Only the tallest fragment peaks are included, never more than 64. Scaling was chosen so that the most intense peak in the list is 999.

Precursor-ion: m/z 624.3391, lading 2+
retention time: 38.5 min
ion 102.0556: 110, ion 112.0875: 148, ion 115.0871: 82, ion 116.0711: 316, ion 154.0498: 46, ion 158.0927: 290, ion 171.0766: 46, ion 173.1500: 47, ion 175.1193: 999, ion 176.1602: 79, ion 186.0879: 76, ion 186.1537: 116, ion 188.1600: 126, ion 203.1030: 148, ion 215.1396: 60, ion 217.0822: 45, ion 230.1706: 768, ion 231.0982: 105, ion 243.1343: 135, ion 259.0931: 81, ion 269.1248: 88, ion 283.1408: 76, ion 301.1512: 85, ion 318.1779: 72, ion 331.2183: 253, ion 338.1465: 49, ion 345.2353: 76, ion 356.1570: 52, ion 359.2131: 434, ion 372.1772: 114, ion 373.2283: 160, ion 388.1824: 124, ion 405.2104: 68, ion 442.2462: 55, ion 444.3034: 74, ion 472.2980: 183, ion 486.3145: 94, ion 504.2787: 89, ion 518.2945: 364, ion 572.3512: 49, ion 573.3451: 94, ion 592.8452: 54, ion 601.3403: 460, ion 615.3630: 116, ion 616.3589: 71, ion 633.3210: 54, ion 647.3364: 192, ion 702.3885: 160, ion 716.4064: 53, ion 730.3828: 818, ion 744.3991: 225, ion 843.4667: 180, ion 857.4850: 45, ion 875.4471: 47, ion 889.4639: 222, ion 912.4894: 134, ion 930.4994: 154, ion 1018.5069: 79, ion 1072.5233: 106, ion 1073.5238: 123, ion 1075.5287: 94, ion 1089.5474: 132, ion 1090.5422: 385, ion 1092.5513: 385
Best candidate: (+229.16)-ELEEISE(+14.02)R
Confidence in the match: 45%
Runners-up: (+229.16)-ELEELSE(+14.02)R, 45%
These differ only by I and L, which have the same mass.
Peak annotations under the best match:
102.06 → imm. E
112.09 → imm. R-NH3
158.09 → y(1)-NH3
175.12 → y(1)
203.10 → internal SE(+14.02)-CO
215.14 → internal LE-CO
230.17 → tag ion
231.10 → internal SE(+14.02)
243.13 → internal LE
259.09 → internal EE
301.15 → y(2)-NH3
318.18 → y(2)
331.22 → a(1)
359.21 → b(1)
372.18 → internal LEE
388.18 → y(3)-NH3
405.21 → y(3)
444.30 → a(2)
472.30 → b(2)
518.29 → y(4)
573.35 → a(3)
601.34 → b(3)
647.34 → y(5)
702.39 → a(4)
730.38 → b(4)
843.47 → b(5)
889.46 → y(7)
912.49 → b(6)-H2O
930.50 → b(6)

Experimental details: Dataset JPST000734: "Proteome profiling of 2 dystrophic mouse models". The sample analysed here came from Mus musculus. Conditions of this sample: strain: C57BL/6 background; material: tibialis anterior muscle; health: mixed: healthy and Duchenne muscular dystrophy models; time: 16 weeks of age; multiplexed genotypes: wild type, mdx, mdx52 (3 mice each); fraction: IEF fraction 40. Proteolysis was carried out with trypsin. Note that the data were acquired on Q Exactive with HCD fragmentation.